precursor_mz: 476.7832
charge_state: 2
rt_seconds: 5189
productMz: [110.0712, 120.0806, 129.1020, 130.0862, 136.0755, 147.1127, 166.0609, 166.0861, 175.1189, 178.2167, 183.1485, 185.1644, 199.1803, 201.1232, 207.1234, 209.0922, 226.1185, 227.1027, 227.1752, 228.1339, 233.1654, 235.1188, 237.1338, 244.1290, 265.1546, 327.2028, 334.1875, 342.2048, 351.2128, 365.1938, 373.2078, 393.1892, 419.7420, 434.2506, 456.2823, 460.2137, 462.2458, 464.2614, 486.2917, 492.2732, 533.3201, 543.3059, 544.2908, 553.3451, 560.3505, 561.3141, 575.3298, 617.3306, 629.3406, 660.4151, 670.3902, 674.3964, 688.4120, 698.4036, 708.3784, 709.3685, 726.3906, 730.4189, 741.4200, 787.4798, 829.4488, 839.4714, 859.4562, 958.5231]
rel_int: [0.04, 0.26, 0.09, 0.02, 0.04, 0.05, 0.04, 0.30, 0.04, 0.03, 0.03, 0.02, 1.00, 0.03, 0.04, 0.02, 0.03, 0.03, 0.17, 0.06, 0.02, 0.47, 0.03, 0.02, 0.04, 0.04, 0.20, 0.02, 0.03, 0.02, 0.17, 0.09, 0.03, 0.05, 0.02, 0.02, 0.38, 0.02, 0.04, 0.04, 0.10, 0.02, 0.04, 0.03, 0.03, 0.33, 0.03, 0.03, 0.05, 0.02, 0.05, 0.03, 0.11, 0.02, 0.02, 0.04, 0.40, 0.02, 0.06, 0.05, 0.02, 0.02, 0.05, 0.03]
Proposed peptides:
* LIPHVQVF | 99%
Matched intensity: 74%; Bonds covered: 7 of 7; Measured neutral mass: 951.552 Da; Order taken from the database: none
Peak assignments: a2 = 199.1803; int. PH = 235.1188; y6 = 726.3906; int. PHVQ = 462.2458; int. PHVQV = 561.3141; y1 = 166.0861; F immonium = 120.0806; int. PHV = 334.1875; b2 = 227.1752; b6 = 688.4120; int. VQ = 228.1339; y5 = 629.3406; b6-H2O = 670.3902; b7 = 787.4798; H immonium = 110.0712; y2 = 265.1546; int. PH-CO = 207.1234; int. VQV = 327.2028; y4 = 492.2732; y6-NH3 = 709.3685; int. HV = 237.1338; b5 = 560.3505; y7 = 839.4714; int. HVQ = 365.1938; int. HVQV = 464.2614; a6 = 660.4151

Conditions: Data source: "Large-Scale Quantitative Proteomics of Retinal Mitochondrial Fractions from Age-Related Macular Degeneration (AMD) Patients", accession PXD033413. The sample under study is from Homo sapiens. Experimental condition: material: retinal pigment epithelium, organelle-enriched fraction; clinical group: early AMD (Minnesota Grading System stage 2). Protein cleavage by trypsin. The spectra were recorded on Orbitrap Fusion Lumos.